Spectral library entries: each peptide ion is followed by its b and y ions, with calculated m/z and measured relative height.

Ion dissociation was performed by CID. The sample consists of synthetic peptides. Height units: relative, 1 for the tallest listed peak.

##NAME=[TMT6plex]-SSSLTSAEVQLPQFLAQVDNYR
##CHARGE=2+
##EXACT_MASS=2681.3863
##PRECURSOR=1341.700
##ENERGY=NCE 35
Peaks
#1 1219.637=1.00 b10
#2 1350.680=0.93 y11
#3 992.510=0.68 b8
#4 1091.578=0.52 b9
#5 1463.764=0.37 y12
#6 1690.891=0.27 y14
#7 1591.823=0.24 y13
#8 863.467=0.21 b7
#9 452.225=0.19 y3
#10 865.416=0.18 y7
#11 705.398=0.17 b5
#12 792.430=0.16 b6
#13 1125.569=0.15 y9
#14 1819.934=0.14 y15
#15 604.350=0.13 b4
#16 978.500=0.13 y8
#17 1978.003=0.10 y17
#18 794.379=0.09 y6
#19 1890.971=0.09 y16
#20 491.266=0.08 b3
#21 567.252=0.06 y4
#22 1253.627=0.06 y10
#23 1557.832=0.06 b13
#24 1817.985=0.06 b15
#25 1704.901=0.05 b14
#26 666.321=0.04 y5
#27 845.949=0.04 y14++
#28 1889.022=0.04 b16
#29 1183.603=0.02 y21++
#30 404.234=0.01 b2
#31 1040.029=0.01 y18++
#32 1429.774=0.01 b12

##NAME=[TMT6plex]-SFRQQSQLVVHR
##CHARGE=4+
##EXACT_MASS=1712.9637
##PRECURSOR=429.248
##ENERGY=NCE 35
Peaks
#1 602.835=1.00 b8++
#2 411.246=0.97 y3
#3 546.293=0.92 b7++
#4 510.315=0.34 y4
#5 652.370=0.33 b9++
#6 312.178=0.26 y2
#7 482.264=0.17 b6++
#8 438.748=0.12 b5++
#9 206.127=0.08 y3++
#10 623.399=0.08 y5
#11 255.661=0.07 y4++
#12 513.958=0.07 b11+++
#13 175.119=0.05 y1
#14 419.748=0.05 y7++
#15 701.904=0.05 b10++
#16 310.690=0.03 b3++
#17 156.593=0.02 y2++
#18 376.232=0.02 y6++
#19 417.574=0.02 y10+++
#20 547.807=0.02 y9++
#21 170.776=0.01 y4+++
#22 374.719=0.01 b4++
#23 483.778=0.01 y8++

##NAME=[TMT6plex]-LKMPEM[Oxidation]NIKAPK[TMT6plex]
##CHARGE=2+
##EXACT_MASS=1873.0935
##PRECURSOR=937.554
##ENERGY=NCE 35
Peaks
#1 376.276=1.00 y1
#2 1498.832=0.68 b11
#3 343.254=0.50 b1
#4 701.393=0.35 b10++
#5 699.443=0.29 b4
#6 471.349=0.20 b2
#7 672.461=0.14 y4
#8 488.264=0.13 b6++
#9 1403.759=0.13 y10
#10 702.383=0.12 y10++
#11 544.366=0.11 y3
#12 588.336=0.11 y8++
#13 749.920=0.11 b11++
#14 828.485=0.11 b5
#15 1531.854=0.11 y11
#16 473.328=0.09 y2
#17 601.827=0.09 b8++
#18 602.390=0.06 b3
#19 545.285=0.05 b7++
#20 1046.623=0.05 y7
#21 766.431=0.04 y11++
#22 899.588=0.04 y6
#23 1202.647=0.04 b8
#24 785.545=0.03 y5
#25 975.520=0.03 b6
#26 1175.666=0.03 y8
#27 1401.780=0.03 b10
#28 523.815=0.02 y7++
#29 1272.718=0.02 y9

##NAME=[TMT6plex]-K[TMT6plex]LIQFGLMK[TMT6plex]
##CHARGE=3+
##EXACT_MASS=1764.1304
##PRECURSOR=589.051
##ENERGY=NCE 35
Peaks
#1 471.331=1.00 b4++
#2 573.376=0.98 b6++
#3 407.302=0.88 b3++
#4 677.422=0.70 y4
#5 629.918=0.66 b7++
#6 350.760=0.62 b2++
#7 507.316=0.55 y2
#8 824.490=0.50 y5
#9 544.865=0.47 b5++
#10 376.276=0.41 y1
#11 294.218=0.23 b1++
#12 620.400=0.23 y3
#13 952.549=0.22 y6
#14 695.438=0.19 b8++
#15 813.596=0.14 b3
#16 941.655=0.09 b4
#17 700.512=0.08 b2
#18 1065.633=0.05 y7
#19 476.778=0.04 y6++
#20 1178.717=0.03 y8
#21 1258.829=0.03 b7
#22 1145.745=0.02 b6
#23 188.642=0.01 y1++
#24 533.320=0.01 y7++
#25 1088.723=0.01 b5
#26 1389.869=0.01 b8

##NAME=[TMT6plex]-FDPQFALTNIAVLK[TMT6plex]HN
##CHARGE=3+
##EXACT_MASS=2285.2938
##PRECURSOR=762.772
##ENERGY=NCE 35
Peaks
#1 1009.098=1.00 b14++
#2 910.567=0.48 y6
#3 898.025=0.42 y14++
#4 492.266=0.40 b2
#5 717.377=0.36 b4
#6 935.482=0.35 b6
#7 627.378=0.27 y3
#8 839.530=0.27 y5
#9 740.462=0.23 y4
#10 864.445=0.20 b5
#11 1048.567=0.20 b7
#12 1023.651=0.09 y7
#13 1137.694=0.08 y8
#14 1263.657=0.08 b9
#15 1149.614=0.07 b8
#16 1238.742=0.07 y9
#17 270.120=0.05 y2
#18 370.734=0.04 y4++
#19 455.787=0.04 y6++
#20 569.351=0.04 y8++
#21 619.875=0.04 y9++
#22 1376.741=0.04 b10
#23 512.329=0.03 y7++
#24 849.499=0.03 y13++
#25 1447.778=0.03 b11
#26 314.192=0.02 y3++
#27 377.239=0.02 b1
#28 420.269=0.02 y5++
#29 676.417=0.02 y10++
#30 711.935=0.02 y11++
#31 785.469=0.02 y12++
#32 955.539=0.02 y15++
#33 1546.847=0.02 b12
#34 1351.826=0.01 y10
#35 1659.931=0.01 b13

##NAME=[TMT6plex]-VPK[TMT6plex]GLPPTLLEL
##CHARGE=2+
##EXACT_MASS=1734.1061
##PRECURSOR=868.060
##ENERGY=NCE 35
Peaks
#1 802.513=1.00 b11++
#2 953.655=0.89 b5
#3 782.466=0.84 y7
#4 681.450=0.75 b9++
#5 737.992=0.65 b10++
#6 1406.882=0.30 y11
#7 783.549=0.29 b3
#8 329.239=0.15 b1
#9 624.908=0.15 b8++
#10 840.571=0.09 b4
#11 703.945=0.08 y11++
#12 952.571=0.08 y9
#13 525.857=0.05 b6++
#14 574.384=0.04 b7++
#15 1361.892=0.03 b9
#16 685.413=0.02 y6
#17 1050.708=0.02 b6
#18 1248.808=0.02 b8
#19 1474.976=0.02 b10
#20 895.550=0.01 y8
#21 1147.760=0.01 b7